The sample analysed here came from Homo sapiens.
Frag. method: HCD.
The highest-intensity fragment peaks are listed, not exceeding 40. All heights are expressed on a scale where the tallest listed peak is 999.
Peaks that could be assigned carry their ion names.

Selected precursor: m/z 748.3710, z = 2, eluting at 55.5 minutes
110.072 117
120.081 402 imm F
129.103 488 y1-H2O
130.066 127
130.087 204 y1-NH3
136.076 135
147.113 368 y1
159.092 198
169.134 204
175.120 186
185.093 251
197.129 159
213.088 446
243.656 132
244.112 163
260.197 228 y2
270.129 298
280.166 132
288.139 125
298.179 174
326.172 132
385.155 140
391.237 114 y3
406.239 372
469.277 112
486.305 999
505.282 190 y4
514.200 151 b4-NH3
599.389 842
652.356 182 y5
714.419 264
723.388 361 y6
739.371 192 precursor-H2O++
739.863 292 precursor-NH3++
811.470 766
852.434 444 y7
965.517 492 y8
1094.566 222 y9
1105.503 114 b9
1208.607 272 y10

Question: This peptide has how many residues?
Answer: 12 residues in total.

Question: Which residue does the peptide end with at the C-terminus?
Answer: K (lysine).

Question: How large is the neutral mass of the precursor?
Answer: Multiplying (m/z − 1.00728) by 2 gives a neutral mass of 1494.727 Da.

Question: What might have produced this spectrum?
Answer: RMNELEAFNMLK (good)